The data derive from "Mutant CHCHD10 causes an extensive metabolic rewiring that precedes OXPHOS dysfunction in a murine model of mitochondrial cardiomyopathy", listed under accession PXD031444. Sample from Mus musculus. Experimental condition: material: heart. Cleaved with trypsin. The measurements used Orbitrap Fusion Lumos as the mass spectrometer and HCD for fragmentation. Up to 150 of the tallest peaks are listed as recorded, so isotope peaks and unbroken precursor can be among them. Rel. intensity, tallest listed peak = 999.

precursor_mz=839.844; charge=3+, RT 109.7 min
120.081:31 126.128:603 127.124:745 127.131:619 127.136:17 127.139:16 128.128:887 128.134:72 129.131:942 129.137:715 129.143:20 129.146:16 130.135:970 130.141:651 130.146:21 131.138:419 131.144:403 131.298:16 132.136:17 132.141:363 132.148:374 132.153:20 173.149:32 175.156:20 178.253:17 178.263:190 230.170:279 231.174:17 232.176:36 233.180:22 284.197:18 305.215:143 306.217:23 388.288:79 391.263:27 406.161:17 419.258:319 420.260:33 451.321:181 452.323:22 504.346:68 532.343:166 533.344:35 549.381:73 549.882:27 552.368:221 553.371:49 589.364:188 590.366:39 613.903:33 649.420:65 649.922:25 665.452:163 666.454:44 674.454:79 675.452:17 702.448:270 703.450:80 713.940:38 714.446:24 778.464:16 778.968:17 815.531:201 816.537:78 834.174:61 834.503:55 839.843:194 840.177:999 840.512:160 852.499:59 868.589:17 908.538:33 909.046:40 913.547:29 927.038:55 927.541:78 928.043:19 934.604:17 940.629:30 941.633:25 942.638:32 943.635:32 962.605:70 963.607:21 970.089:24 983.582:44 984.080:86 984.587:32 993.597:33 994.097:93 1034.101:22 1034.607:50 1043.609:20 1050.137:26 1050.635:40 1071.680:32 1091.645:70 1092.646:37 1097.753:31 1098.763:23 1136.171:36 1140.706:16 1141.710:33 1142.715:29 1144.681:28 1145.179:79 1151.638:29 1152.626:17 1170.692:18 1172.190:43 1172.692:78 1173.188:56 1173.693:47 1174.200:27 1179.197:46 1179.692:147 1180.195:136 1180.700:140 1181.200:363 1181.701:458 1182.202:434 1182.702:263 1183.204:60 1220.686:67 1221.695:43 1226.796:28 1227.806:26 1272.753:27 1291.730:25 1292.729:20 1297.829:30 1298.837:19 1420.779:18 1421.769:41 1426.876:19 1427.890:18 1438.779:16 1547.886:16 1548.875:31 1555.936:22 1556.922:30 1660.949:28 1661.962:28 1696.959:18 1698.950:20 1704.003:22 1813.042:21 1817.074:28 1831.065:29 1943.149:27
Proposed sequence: (tmtpro)-NIGILFEEAEK(tmtpro)LTK(tmtpro)
Match probability: 99%
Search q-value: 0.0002 | Species: Mus musculus | Neutral mass: 2516.510 Da | Order not fixed by the main ion series: none
Ions assigned: 130.135: tag reporter, 129.131: tag reporter, 128.128: tag reporter, 127.124: tag reporter, 129.137: tag reporter, 130.141: tag reporter, 127.131: tag reporter, 126.128: tag reporter, 131.138: tag reporter, 131.144: tag reporter, 132.148: tag reporter, 132.141: tag reporter, 419.258: b1, 702.448: b4, 552.368: y2, 815.531: b5, 839.843: p+++, 589.364: b3, 451.321: y1, 532.343: b2, 665.452: y3, 305.215: intact tag, 984.080: b12++ M+1, 703.450: b4 M+1, 674.454: a4, 816.537: b5 M+1, 927.541: b11++ M+1, 549.381: y4++, 128.134: tag reporter, 962.605: b6, 1091.645: b7, 504.346: a2, 1220.686: b8, 649.420: y6++, 834.174: p-NH3+++, 834.503: p-NH3+++ M+1, 927.038: b11++, 1034.607: b13++ M+1, 553.371: y2 M+1, 983.582: b12++, 666.454: y3 M+1, 1221.695: b8 M+1, 1050.635: y13++ M+1, 909.046: y10++ M+1, 590.366: b3 M+1, 713.940: y7++, 1092.646: b7 M+1, 533.344: b2 M+1, 993.597: y12++, 613.903: y5++, 420.260: b1 M+1, 908.538: y10++, 984.587: b12++ M+2, 120.081: imm(F), 1097.753: y4, 1297.829: y6, 1226.796: y5, 391.263: a1, 549.882: y4++ M+1, 1227.806: y5 M+1, 1050.137: y13++, 1291.730: b9, 649.922: y6++ M+1, 714.446: y7++ M+1, 306.217: intact tag M+1, 1098.763: y4 M+1, 1034.101: b13++, 452.323: y1 M+1, 963.607: b6 M+1, 130.146: tag reporter, 1292.729: b9 M+1, 132.153: tag reporter, 129.143: tag reporter, 1426.876: y7, 928.043: b11++ M+2, 1298.837: y6 M+1, 284.197: internal IGI, 1427.890: y7 M+1, 132.136: tag reporter, 778.968: y8++ M+1, 675.452: a4 M+1, 127.136: tag reporter, 934.604: a6, 406.161: internal FEE, 129.146: tag reporter, 127.139: tag reporter, 778.464: y8++